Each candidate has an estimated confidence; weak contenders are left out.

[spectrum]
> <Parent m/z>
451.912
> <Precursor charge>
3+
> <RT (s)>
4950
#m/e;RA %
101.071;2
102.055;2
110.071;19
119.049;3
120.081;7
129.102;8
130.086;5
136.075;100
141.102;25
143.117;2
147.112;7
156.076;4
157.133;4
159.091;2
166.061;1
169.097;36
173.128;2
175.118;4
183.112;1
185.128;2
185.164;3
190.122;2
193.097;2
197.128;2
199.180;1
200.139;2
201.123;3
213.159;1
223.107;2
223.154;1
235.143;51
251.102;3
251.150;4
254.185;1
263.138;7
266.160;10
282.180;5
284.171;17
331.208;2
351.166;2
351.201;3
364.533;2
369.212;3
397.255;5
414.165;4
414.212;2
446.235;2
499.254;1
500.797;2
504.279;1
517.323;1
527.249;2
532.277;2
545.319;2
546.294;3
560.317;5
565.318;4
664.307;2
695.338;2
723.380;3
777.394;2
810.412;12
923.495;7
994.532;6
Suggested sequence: YVPAISYYIHK (prob. 0.99)
Explained intensity: 86%
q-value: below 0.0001
Protein: Probable serine carboxypeptidase CPVL (CPVL, A0A671UP64)
Position in protein: 216-226
Neutral mass: 1352.714 Da
Matched peaks: imm. H (110.071) | y1-H2O (129.102) | y1-NH3 (130.086) | imm. Y (136.075) | int PA-CO (141.102) | y1 (147.112) | int AI-CO (157.133) | int PA (169.097) | int IS-CO (173.128) | int IS-H2O (183.112) | int AI (185.128) | int VP (197.128) | int IS (201.123) | int SY-CO (223.107) | int IH-CO (223.154) | a2 (235.143) | int SY (251.102) | int IH (251.150) | b2 (263.138) | y2-H2O (266.160) | int PAI (282.180) | y2 (284.171) | y9^3+ (364.533) | int PAIS (369.212) | y3 (397.255) | int SYY (414.165) | int YIH (414.212) | precursor-NH3^3+ (446.235) | int ISYY (527.249) | int PAISY (532.277) | y9^2+ (546.294) | y4 (560.317) | int PAISYY (695.338) | y5 (723.380) | y6 (810.412) | y7 (923.495) | y8 (994.532)

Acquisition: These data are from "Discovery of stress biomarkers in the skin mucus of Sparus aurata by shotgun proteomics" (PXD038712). The sample derives from Sparus aurata. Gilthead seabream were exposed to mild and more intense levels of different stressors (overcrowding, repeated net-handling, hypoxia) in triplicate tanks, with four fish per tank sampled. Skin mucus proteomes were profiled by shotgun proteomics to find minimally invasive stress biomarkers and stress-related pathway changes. The sample: material: skin mucus; treatment: hypoxia. The peptides come from proteins digested with trypsin. Acquisition instrument: Q Exactive.